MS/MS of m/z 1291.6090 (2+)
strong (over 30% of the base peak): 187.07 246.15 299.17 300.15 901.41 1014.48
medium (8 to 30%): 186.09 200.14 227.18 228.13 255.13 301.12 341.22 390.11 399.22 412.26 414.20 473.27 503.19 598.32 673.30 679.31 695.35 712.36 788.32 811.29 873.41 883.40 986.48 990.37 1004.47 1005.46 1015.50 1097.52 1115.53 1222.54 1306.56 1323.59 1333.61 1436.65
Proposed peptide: GELVGGC(cam)DILTSMYENGELANILN
Confidence: 90%
Mods: carbamidomethylation on C7
Calculated monoisotopic mass: 2581.2040 Da
Precursor mass error: -0.2 ppm
Intensity explained: 68%
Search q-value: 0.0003
Measured neutral mass: 2581.203 Da
Residues the ladder does not order: G1-E2, G5-C7, S12-M13, Y14-A20, N21-I22, L23-N24
Fragment ions:
| m/z | ion |
|---|---|
| 246.15 | y(2) |
| 473.27 | y(4) |
| 187.07 | b(2) |
| 300.15 | b(3) |
| 399.22 | b(4) |
| 673.30 | b(7) |
| 788.32 | b(8) |
| 901.41 | b(9) |
| 1014.48 | b(10) |
| 1115.53 | b(11) |
| 1333.61 | b(13) |
| 228.13 | y(2)-H2O |
| 341.22 | y(3)-H2O |
| 883.40 | b(9)-H2O |
| 1097.52 | b(11)-H2O |
| 873.41 | a(9) |
| 186.09 | AN internal |
| 227.18 | IL internal |
| 299.17 | LAN internal |
| 301.12 | ENG internal |
| 390.11 | GGC(cam)D internal |
| 412.26 | LANI internal |
| 414.20 | NGEL internal |

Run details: The sample was taken from Arabidopsis thaliana. 2-week-old seedlings ground in liquid nitrogen, extracted in SPII+ buffer, anti-FLAG M2 or RFP-trap magnetic bead IP; digested peptides run on an Ultimate 3000 nanoLC with a 90 min gradient on a Q Exactive; Proteome Discoverer search against Araport11. Sample conditions: strain: Col-0; material: seedlings; time: 2 weeks old. Peptides were produced with trypsin as the protease. Recorded with HCD fragmentation (instrument: Q Exactive).